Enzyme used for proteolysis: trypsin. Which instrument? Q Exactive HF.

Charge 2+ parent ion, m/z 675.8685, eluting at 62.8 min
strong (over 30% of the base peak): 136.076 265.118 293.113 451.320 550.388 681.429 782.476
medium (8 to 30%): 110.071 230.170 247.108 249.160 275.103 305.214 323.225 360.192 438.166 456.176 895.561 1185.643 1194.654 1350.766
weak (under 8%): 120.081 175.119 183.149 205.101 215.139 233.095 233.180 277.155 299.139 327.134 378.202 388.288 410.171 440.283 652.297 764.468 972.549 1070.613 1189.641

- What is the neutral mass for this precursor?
  Taking the proton mass 1.00728 off the m/z and then multiplying by 2 gives 1349.722 Da.

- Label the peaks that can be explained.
  451.320 [y1 +K(tmtpro)], 550.388 [y2 +V], 681.429 [y3 +M], 782.476 [y4 +T], 895.561 [y5 +I], 293.113 [b2 +EY], 456.176 [b3 +Y], 764.468 [y4-H2O], 275.103 [b2-H2O], 438.166 [b3-H2O], 652.297 [b5-H2O], 265.118 [a2], 205.101 [internal-TM-CO], 215.139 [internal-IT], 233.095 [internal-TM], 249.160 [internal-YI-CO], 277.155 [internal-YI], 299.139 [internal-YY-CO], 327.134 [internal-YY], 360.192 [internal-YIT-H2O], 378.202 [internal-YIT], 136.076 [immonium Y], 305.214 [tag ion]

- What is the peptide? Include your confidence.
  EYYITMVK(tmtpro)
Probability: 0.99
Not ruled out: none close

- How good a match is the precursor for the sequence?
  theoretical_mz=675.8686; error=-0.1 ppm.